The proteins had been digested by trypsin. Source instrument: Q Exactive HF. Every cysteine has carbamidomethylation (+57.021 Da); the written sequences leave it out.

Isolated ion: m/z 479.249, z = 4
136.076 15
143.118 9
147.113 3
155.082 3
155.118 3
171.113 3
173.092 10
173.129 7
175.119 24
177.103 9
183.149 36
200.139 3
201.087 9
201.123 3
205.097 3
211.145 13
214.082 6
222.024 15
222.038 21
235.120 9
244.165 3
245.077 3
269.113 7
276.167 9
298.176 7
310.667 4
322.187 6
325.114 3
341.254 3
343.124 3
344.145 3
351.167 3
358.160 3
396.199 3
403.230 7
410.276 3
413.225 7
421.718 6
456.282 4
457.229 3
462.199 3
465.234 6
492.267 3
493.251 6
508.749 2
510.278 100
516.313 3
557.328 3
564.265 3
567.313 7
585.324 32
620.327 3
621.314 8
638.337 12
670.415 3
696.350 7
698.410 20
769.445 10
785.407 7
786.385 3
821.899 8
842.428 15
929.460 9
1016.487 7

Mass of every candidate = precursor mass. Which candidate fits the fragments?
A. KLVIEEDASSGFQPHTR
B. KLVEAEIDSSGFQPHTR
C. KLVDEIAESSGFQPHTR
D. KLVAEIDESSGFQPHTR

C, KLVDEIAESSGFQPHTR. Number of matched b and y ions: 13 for A, 13 for B, 17 for C and 14 for D.

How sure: 99%
What each peak is:
y4 510.278
b5 585.324
y1 175.119
b6 698.410
y7 842.428
y5 638.337
b7 769.445
int AE-CO 173.092
y2 276.167
int AE 201.087
int GF-CO 177.103
y8 929.460
int PH 235.120
y5-NH3 621.314
y6 785.407
b5-H2O 567.313
y3 413.225
y9 1016.487
y4-NH3 493.251
y8^2 465.234
y7^2 421.718
b4 456.282
y5-H2O^2 310.667
int LVDE 457.229
b3 341.254
y5-H2O 620.327
a6 670.415
a5 557.328
int DE 245.077
int DEI 358.160
int VDE 344.145
y4-H2O 492.267
y3-NH3 396.199
y10-H2O^2 564.265
int GF 205.097
y9^2 508.749